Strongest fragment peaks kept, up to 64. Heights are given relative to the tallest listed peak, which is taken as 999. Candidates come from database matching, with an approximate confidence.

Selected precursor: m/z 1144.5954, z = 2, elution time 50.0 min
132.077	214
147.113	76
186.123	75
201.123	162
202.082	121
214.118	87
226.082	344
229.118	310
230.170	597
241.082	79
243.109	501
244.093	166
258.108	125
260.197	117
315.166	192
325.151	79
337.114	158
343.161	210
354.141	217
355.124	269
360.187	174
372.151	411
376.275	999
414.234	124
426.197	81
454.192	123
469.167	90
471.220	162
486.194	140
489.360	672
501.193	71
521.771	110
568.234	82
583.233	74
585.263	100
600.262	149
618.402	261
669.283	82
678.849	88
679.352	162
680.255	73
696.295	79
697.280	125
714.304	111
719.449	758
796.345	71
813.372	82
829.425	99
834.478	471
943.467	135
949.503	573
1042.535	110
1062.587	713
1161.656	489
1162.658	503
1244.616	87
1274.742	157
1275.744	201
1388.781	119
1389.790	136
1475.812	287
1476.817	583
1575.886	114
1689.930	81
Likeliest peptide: VENQENVSNLVIDDTELK(+229.16)
Probability: 0.99
Modified residues: a TMT 6/10/11-plex tag on K18
Molecular formula: C94[13C]4H163N24[15N]O37
Matched intensity: 78%
Cleavages seen: 16 of 17
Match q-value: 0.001
Measured neutral mass: 2287.176 Da
Order taken from the database: V1-E2
Ion assignments: y1 = 376.275, y4 = 719.449, y7 = 1062.587, y2 = 489.360, whole tag = 230.170, y6 = 949.503, y8+i = 1162.658, internal-NQ = 243.109, y8 = 1161.656, y5 = 834.478, internal-ENQ = 372.151, internal-EN-18 = 226.082, b2 = 229.118, y11 = 1475.812, y3 = 618.402, internal-ENQ-18 = 354.141, b3 = 343.161, y9+i = 1275.744, a3 = 315.166, internal-EN = 244.093, b4 = 471.220, a2 = 201.123, y9 = 1274.742, b5 = 600.262, internal-NQEN = 486.194, y10+i = 1389.790, b6-17 = 697.280, internal-QE = 258.108, internal-VSNL = 414.234, b4-17 = 454.192, internal-SN = 202.082, y10 = 1388.781, b6 = 714.304, internal-NV = 214.118, b7 = 813.372, b6-18 = 696.295, b3-18 = 325.151, internal-NV-28 = 186.123, b5-17 = 583.233, b7-17 = 796.345, internal-ENQE = 501.193

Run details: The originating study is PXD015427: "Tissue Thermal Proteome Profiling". Sampled organism(s): Rattus norvegicus. Protease used: trypsin. The peptide ions were fragmented by HCD; the mass spectrometer was Q Exactive.